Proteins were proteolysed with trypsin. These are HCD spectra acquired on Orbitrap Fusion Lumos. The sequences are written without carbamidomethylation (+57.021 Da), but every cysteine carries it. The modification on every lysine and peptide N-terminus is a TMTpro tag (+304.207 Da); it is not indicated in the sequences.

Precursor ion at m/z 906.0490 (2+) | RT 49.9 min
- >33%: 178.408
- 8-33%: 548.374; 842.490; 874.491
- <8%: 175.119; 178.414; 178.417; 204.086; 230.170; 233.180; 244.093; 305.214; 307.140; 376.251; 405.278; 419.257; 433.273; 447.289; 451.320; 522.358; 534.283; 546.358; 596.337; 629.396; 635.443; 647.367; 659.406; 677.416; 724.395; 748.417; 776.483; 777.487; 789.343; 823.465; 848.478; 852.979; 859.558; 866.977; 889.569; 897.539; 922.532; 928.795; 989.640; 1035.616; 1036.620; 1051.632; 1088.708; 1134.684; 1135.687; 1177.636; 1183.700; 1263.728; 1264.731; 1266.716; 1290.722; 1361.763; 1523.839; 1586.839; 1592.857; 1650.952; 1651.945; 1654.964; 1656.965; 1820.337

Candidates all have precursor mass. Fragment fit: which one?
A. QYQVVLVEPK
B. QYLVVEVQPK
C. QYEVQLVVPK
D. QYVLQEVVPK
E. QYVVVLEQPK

The answer is QYQVVLVEPK, option A. Matched b and y ions: 13 for A, 7 for B, 5 for C, 5 for D and 6 for E.

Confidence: very strong
Interpreted peaks: tag ion = 305.214; a(1) = 405.278; b(1) = 433.273; y(1) = 451.320; y(2) = 548.374; b(2) = 596.337; y(3)-H2O = 659.406; y(3) = 677.416; b(3) = 724.395; y(4) = 776.483; b(4) = 823.465; y(5) = 889.569; p-NH3(2+) = 897.539; b(5) = 922.532; b(6) = 1035.616; b(7) = 1134.684; b(8) = 1263.728